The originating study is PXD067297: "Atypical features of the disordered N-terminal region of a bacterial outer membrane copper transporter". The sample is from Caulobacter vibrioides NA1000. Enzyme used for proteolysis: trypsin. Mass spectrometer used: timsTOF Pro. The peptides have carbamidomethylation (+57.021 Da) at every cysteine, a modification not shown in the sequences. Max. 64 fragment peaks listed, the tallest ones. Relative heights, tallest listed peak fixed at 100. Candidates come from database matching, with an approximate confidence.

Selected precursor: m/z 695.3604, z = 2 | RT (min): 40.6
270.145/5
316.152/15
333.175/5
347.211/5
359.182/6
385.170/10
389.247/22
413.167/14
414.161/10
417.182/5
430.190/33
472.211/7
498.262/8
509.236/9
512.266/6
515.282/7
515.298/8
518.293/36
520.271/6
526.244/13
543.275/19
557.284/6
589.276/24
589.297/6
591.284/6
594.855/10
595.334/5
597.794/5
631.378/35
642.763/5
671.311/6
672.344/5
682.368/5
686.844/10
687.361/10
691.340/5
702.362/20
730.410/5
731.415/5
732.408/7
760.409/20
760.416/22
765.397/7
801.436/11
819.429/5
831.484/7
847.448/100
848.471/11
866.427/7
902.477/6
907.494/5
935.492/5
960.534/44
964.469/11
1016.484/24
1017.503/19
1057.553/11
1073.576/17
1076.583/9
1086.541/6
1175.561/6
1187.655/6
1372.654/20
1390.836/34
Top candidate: SDLNLSQ[Deamidated]IETIR (99%)
PTMs: deamidation on Q7
Elemental formula: C58H100N16O23
Theoretical neutral mass: 1388.7147 Da
Explained intensity: 46%
Bonds covered: 8 of 11
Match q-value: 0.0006
Order taken from the database: S1-D2, T10-R12
Peaks accounted for:
270.145/5 [?]
316.152/15 [b3]
333.175/5 [?]
347.211/5 [?]
359.182/6 [?]
385.170/10 [?]
389.247/22 [y3]
413.167/14 [b4-NH3]
414.161/10 [?]
417.182/5 [?]
430.190/33 [b4]
472.211/7 [?]
498.262/8 [?]
509.236/9 [?]
512.266/6 [?]
515.282/7 [a5]
515.298/8 [?]
518.293/36 [y4]
520.271/6 [?]
526.244/13 [b5-NH3]
543.275/19 [b5]
557.284/6 [?]
589.276/24 [?]
589.297/6 [?]
591.284/6 [?]
594.855/10 [?]
595.334/5 [?]
597.794/5 [?]
631.378/35 [y5]
642.763/5 [?]
671.311/6 [?]
672.344/5 [?]
682.368/5 [?]
686.844/10 [p-NH3++]
687.361/10 [?]
691.340/5 [?]
702.362/20 [?]
730.410/5 [?]
731.415/5 [?]
732.408/7 [?]
760.409/20 [?]
760.416/22 [y6]
765.397/7 [?]
801.436/11 [?]
819.429/5 [?]
831.484/7 [?]
847.448/100 [y7]
848.471/11 [?]
866.427/7 [?]
902.477/6 [?]
907.494/5 [?]
935.492/5 [?]
960.534/44 [y8]
964.469/11 [?]
1016.484/24 [?]
1017.503/19 [?]
1057.553/11 [y9-NH3]
1073.576/17 [?]
1076.583/9 [?]
1086.541/6 [?]
1175.561/6 [?]
1187.655/6 [y10]
1372.654/20 [?]
1390.836/34 [?]